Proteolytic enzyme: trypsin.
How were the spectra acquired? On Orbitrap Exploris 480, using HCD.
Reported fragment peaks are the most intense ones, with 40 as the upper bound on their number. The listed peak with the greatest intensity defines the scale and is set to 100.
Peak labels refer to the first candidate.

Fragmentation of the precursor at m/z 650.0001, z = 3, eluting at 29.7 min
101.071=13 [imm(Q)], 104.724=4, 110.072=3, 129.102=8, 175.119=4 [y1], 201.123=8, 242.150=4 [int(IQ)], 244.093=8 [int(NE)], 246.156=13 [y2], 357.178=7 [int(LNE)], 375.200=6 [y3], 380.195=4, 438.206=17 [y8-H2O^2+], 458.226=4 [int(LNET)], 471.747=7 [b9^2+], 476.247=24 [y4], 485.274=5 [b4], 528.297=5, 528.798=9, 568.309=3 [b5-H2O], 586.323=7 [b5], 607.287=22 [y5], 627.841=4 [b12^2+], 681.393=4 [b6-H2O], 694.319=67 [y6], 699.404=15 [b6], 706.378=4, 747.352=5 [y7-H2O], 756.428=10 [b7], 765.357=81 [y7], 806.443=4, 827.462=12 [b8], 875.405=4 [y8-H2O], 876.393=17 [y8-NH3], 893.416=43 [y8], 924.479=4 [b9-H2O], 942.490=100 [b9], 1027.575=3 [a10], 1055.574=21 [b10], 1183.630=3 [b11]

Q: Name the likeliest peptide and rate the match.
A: KLNETLGADIQASMTEAR
Certainty: 99%
Also possible: nothing close

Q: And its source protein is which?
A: Outer membrane chaperone Skp (OmpH) (Celly_1948, F0RD69, Cellulophaga lytica), residues 51 to 68.

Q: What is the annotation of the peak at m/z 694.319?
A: The peak at m/z 694.319 is assigned to y6, which represents the last 6 residues (SMTEAR), charge 1+.

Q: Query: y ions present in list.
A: y1, y2, y3, y4, y5, y6, y7 and y8.